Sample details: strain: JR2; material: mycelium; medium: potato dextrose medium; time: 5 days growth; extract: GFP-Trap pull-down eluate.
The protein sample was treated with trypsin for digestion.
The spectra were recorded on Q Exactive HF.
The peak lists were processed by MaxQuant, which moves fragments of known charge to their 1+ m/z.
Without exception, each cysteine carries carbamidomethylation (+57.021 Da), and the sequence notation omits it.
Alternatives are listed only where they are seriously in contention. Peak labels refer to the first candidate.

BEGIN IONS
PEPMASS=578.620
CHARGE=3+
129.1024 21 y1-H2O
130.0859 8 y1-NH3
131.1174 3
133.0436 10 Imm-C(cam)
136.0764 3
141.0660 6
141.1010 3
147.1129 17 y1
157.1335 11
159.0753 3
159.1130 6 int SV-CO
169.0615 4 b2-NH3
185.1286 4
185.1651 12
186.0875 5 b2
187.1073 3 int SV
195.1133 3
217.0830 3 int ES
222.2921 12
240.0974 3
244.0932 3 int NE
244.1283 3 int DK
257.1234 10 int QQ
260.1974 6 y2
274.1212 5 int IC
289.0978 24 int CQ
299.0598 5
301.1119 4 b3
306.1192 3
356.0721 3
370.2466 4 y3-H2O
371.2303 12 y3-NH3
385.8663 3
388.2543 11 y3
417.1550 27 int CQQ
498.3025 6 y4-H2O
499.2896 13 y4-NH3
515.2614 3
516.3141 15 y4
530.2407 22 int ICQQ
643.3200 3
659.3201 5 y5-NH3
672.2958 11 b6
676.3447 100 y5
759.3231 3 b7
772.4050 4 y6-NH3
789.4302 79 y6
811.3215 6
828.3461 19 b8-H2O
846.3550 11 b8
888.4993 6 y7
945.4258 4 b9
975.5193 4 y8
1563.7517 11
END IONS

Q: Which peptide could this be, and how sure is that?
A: ANDKNESSVICQQLK
Estimated confidence: 0.99
Next best: nothing close

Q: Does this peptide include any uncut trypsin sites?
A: 1, namely after K4.

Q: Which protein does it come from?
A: Fatty acid synthase subunit alpha (BJF96_g3445, A0AA45ANV7), residues 1521 to 1535; number of other genes with the same peptide: 1.

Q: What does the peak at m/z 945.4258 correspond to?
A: The ion b9 accounts for m/z 945.4258: the first 9 residues (ANDKNESSV), charge 1+.